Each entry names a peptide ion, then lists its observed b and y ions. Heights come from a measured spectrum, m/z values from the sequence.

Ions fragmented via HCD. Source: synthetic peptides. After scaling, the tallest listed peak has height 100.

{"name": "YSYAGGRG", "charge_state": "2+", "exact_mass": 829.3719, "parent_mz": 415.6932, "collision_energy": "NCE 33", "ions": [[251.103, 20, "b2"], [289.162, 4, "y3"], [290.646, 2, "y6^2"], [346.183, 47, "y4"], [417.220, 92, "y5"], [580.284, 99, "y6"], [667.316, 100, "y7"]]}

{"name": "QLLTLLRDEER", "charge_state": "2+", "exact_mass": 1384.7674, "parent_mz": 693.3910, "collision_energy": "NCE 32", "ions": [[175.119, 73, "y1"], [242.150, 22, "b2"], [304.162, 100, "y2"], [355.234, 12, "b3"], [409.212, 2, "y6^2"], [433.204, 49, "y3"], [456.282, 2, "b4"], [465.754, 4, "y7^2"], [516.278, 5, "y8^2"], [548.231, 15, "y4"], [569.366, 3, "b5"], [572.820, 7, "y9^2"], [606.335, 2, "b10^2"], [629.362, 6, "y10^2"], [704.332, 2, "y5"], [838.551, 6, "b7"], [930.500, 2, "y7"], [953.578, 43, "b8"], [1031.548, 5, "y8"], [1082.620, 47, "b9"], [1144.632, 5, "y9"], [1211.663, 26, "b10"]]}

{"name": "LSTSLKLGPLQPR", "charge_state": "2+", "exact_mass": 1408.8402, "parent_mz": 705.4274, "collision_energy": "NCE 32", "ions": [[175.119, 8, "y1"], [201.123, 8, "b2"], [272.172, 19, "y2"], [302.171, 3, "b3"], [389.203, 11, "b4"], [400.230, 4, "y3"], [454.787, 13, "y8^2"], [502.287, 6, "b5"], [511.329, 4, "y9^2"], [554.846, 6, "y10^2"], [605.369, 12, "y11^2"], [610.367, 26, "y5"], [630.382, 8, "b6"], [648.885, 14, "y12^2"], [667.389, 100, "y6"], [743.466, 17, "b7"], [780.473, 86, "y7"], [800.488, 8, "b8"], [908.568, 45, "y8"], [1021.652, 11, "y9"], [1108.684, 7, "y10"], [1138.683, 4, "b11"], [1209.731, 4, "y11"], [1296.763, 2, "y12"]]}